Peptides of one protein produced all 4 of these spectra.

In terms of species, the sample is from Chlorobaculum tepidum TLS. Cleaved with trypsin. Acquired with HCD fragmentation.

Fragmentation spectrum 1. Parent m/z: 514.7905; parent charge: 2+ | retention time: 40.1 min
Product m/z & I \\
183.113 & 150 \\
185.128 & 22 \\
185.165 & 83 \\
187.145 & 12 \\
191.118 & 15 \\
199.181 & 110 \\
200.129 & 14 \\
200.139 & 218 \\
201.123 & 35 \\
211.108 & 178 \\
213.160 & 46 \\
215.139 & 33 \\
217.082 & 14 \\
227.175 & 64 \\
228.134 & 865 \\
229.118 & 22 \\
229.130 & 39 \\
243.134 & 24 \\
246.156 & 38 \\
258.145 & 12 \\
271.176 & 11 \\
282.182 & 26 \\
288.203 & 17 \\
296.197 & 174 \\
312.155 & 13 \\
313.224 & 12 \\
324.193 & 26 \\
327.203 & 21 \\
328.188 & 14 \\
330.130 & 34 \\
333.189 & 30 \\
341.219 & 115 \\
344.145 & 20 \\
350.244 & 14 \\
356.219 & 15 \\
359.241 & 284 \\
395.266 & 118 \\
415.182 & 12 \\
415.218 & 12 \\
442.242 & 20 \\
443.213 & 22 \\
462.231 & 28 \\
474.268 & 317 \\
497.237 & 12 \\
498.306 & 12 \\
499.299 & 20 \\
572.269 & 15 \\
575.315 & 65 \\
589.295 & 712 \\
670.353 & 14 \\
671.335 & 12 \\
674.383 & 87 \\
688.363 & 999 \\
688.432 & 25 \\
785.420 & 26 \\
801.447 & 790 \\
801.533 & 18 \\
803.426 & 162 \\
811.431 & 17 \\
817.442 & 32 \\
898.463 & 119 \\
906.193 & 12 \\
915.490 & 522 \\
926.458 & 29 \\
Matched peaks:
y2: 246.156
y3: 359.241
y4: 474.268
y5: 589.295
y6: 688.363
y7: 801.447
y8: 915.490
b2: 228.134
b3: 341.219
y2-NH3: 229.130
y5-NH3: 572.269
y6-NH3: 671.335
y8-NH3: 898.463
b2-NH3: 211.108
b3-NH3: 324.193
a2: 200.139
a3: 313.224
internal LA: 185.128
internal IV-CO: 185.165
internal DL-CO: 201.123
internal IV: 213.160
internal DL: 229.118
internal NIV: 327.203
internal IVD: 328.188
internal VDD: 330.130
internal DDL: 344.145
internal DDLA: 415.182
internal IVDD: 443.213
Matches:
- INIVDDLAR | secure

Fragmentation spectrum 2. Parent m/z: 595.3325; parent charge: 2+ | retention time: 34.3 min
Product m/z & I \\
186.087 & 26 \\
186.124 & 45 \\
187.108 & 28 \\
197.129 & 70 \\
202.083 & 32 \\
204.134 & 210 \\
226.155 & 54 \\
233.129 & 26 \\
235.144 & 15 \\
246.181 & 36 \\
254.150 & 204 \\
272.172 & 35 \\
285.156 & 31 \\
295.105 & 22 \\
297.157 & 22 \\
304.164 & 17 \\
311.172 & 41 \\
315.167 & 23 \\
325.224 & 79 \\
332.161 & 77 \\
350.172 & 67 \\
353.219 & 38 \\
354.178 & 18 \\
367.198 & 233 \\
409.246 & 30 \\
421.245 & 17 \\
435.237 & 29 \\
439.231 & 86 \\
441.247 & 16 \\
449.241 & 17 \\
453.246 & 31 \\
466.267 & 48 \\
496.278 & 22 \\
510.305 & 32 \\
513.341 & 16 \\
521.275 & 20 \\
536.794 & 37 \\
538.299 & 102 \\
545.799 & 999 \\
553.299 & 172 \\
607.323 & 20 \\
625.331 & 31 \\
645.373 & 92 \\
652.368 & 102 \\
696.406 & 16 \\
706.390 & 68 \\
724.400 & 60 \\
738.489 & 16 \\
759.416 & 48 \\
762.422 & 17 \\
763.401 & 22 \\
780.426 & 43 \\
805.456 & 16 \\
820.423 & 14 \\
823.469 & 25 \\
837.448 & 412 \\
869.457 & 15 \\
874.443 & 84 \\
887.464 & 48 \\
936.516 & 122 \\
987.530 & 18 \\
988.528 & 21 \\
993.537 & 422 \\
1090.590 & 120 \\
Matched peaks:
y2: 204.134
y3: 367.198
y4: 466.267
y5: 553.299
y6: 652.368
y7: 780.426
y8: 837.448
y9: 936.516
y10: 993.537
y11: 1090.590
y11^2: 545.799
b2: 197.129
b3: 254.150
b4: 353.219
b6: 538.299
b8: 724.400
b9: 823.469
y2-H2O: 186.124
y2-NH3: 187.108
y3-NH3: 350.172
y4-NH3: 449.241
y7-H2O: 762.422
y7-NH3: 763.401
y8-NH3: 820.423
y11-H2O^2: 536.794
b6-NH3: 521.275
b8-H2O: 706.390
b9-H2O: 805.456
a3: 226.155
a4: 325.224
a6: 510.305
a8: 696.406
internal GQ: 186.087
internal VGQ: 285.156
internal PGVG: 311.172
internal PGVGQ: 439.231
Matches:
- VPGVGQVSVYGK | secure
Apparently also in the isolation window: NSIDNPIYPR (2+, m/z 594.80): b2 202.083, y2 272.172, b3 315.167, y3 435.237, y5 645.373, y6 759.416, y7 874.443, y8 987.530

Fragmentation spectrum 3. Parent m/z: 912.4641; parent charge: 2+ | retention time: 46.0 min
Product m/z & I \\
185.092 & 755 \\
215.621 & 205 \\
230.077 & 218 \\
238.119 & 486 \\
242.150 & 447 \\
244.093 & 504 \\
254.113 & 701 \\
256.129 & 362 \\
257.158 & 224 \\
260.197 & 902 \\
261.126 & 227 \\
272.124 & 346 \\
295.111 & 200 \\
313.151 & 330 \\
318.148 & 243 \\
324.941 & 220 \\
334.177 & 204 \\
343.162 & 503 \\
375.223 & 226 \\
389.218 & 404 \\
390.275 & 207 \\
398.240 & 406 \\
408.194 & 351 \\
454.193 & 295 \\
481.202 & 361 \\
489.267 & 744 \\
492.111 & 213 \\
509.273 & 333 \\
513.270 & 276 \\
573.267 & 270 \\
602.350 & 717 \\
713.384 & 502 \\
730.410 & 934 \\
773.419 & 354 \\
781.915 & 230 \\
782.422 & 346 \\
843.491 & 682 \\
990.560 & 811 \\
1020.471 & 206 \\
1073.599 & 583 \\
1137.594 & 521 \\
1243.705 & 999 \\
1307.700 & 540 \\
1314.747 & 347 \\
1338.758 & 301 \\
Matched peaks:
y2: 260.197
y3: 375.223
y4: 489.267
y5: 602.350
y6: 730.410
y7: 843.491
y8: 990.560
y9: 1137.594
y11: 1307.700
y14^2: 781.915
y6-NH3: 713.384
y9-CH4SO: 1073.599
y11-CH4SO: 1243.705
y12-CH4SO: 1314.747
b3-H2O: 244.093
internal PSA-H2O: 238.119
internal AGL: 242.150
internal SSP-H2O: 254.113
internal PSA: 256.129
internal SSP: 272.124
internal PSAG: 313.151
internal GLM[Oxidation]: 318.148
internal LND: 343.162
internal FIQ: 389.218
internal LM[Oxidation]F: 408.194
internal PSAGLM[Oxidation]: 573.267
y14^2 isotope: 782.422
Matches:
- SSSPSAGLM[Oxidation]FIQLNDLK | secure

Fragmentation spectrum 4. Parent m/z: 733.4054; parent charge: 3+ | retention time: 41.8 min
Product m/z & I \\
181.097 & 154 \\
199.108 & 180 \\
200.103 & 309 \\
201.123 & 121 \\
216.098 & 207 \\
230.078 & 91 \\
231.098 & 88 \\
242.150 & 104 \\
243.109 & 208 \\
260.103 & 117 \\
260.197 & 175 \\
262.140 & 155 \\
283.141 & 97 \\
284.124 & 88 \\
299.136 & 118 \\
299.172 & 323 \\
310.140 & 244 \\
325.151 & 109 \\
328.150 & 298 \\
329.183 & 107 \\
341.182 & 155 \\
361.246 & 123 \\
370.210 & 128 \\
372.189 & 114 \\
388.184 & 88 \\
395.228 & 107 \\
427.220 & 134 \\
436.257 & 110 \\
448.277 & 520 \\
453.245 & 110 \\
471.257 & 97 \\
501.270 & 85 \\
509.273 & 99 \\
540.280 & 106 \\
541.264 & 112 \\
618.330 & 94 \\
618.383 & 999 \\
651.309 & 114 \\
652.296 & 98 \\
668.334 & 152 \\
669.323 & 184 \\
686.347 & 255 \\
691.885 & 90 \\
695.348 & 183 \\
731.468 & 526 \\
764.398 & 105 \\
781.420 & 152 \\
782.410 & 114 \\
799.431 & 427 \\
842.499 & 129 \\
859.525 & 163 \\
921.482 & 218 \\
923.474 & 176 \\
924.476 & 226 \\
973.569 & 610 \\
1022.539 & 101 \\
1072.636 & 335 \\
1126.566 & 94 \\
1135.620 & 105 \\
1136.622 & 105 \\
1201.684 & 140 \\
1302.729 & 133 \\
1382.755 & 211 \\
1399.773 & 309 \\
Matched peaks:
y2: 260.197
y3: 361.246
y4: 448.277
y6: 618.383
y7: 731.468
y8: 859.525
y9: 973.569
y10: 1072.636
y11: 1201.684
y12: 1302.729
y13: 1399.773
b3: 299.172
b4: 370.210
b5: 471.257
b7: 686.347
b8: 799.431
b11: 1126.566
y8-NH3: 842.499
y13-NH3: 1382.755
y13-NH3^2: 691.885
b5-H2O: 453.245
b6-H2O: 540.280
b6-NH3: 541.264
b7-H2O: 668.334
b7-NH3: 669.323
b8-H2O: 781.420
b8-NH3: 782.410
internal PT-H2O: 181.097
internal PT: 199.108
internal AQ: 200.103
internal IS: 201.123
internal SQ: 216.098
internal TE: 231.098
internal QL: 242.150
internal NQ: 243.109
internal PTE-H2O: 310.140
internal PTE: 328.150
internal SQL: 329.183
internal AQAT: 372.189
internal QATS: 388.184
internal PTEV: 427.220
Matches:
- VAQATSQLPTEVNQIGISTIK | secure

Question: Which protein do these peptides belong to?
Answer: Multidrug resistance protein, AcrB/AcrD family (CT1287, Q8KCX0).

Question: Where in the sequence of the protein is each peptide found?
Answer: VAQATSQLPTEVNQIGISTIK (111-131), INIVDDLAR (160-168), VPGVGQVSVYGK (169-180), SSSPSAGLMFIQLNDLK (623-639).

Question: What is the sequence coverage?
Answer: 59 of 1063 residues; coverage 6%.